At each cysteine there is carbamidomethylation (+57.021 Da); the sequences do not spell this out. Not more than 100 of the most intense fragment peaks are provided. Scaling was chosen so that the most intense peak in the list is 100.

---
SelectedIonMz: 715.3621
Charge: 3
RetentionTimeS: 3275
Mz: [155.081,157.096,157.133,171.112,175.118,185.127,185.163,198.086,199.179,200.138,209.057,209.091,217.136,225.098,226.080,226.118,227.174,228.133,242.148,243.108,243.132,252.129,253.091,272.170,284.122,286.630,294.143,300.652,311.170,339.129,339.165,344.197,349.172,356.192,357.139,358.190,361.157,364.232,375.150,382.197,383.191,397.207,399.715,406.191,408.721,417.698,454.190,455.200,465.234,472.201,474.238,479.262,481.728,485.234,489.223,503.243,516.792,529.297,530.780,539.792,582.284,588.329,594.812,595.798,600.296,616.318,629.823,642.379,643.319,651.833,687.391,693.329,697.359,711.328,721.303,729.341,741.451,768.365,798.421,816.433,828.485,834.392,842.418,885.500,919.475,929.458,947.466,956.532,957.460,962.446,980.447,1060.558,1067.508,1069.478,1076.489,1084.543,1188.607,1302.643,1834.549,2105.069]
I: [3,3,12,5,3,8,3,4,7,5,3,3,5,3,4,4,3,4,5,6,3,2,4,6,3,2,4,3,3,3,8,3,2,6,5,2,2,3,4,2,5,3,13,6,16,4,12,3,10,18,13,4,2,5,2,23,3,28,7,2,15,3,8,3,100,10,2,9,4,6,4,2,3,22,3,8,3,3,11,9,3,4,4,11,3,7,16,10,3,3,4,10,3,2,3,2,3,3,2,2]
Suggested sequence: LLHDHVTMLQNIEPPGSDK
P(correct): 0.99
PTMs: none | Molecular formula: C93H150N26O30S | Intensity explained: 64% | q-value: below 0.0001 | Protein: Uncharacterized protein (NITMOv2_0683, A0A0K2G8D9) | Residues: 22-40 | Species: Nitrospira moscoviensis
Explained peaks: internal PG = 155.081 | a2 = 199.179 | internal NI-CO = 200.138 | internal HD-CO = 225.098 | b2 = 227.174 | internal NI = 228.133 | internal LQ = 242.148 | internal QN = 243.108 | internal IE = 243.132 | y5^2 = 252.129 | internal HD = 253.091 | y6^2 = 300.652 | internal PPGS = 339.165 | y3 = 349.172 | internal LQN = 356.192 | internal PGSD = 357.139 | b3 = 364.232 | b7-H2O^2 = 399.715 | y4 = 406.191 | b7^2 = 408.721 | internal PPGSD = 454.190 | b8-H2O^2 = 465.234 | b8^2 = 474.238 | b4 = 479.262 | y5-H2O = 485.234 | y5 = 503.243 | b9^2 = 530.780 | y6-H2O = 582.284 | b10^2 = 594.812 | y6 = 600.296 | b5 = 616.318 | b11-NH3^2 = 643.319 | b11^2 = 651.833 | y7-H2O = 711.328 | y7 = 729.341 | b7-H2O = 798.421 | b7 = 816.433 | y8 = 842.418 | a8 = 919.475 | b8-H2O = 929.458 | b8 = 947.466 | b9 = 1060.558 | y10-NH3 = 1067.508 | y10 = 1084.543 | b10 = 1188.607 | b11 = 1302.643

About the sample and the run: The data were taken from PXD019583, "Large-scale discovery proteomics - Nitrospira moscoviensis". The biological material was derived from Nitrospira moscoviensis. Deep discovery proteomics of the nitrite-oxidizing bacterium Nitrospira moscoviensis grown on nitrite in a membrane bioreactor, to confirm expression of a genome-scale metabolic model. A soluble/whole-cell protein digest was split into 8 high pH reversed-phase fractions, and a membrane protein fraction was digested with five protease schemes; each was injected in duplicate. Conditions of this sample: run type: fraction series; strain: M-1; genome: NZ_CP011801.1; material: cells; medium: NOB mineral salts medium with nitrite; setting: membrane bioreactor, steady state; extract: soluble protein fraction, high pH reversed-phase fractionated; fraction: high pH fraction 6. The digesting enzyme was trypsin. Measured on Q Exactive.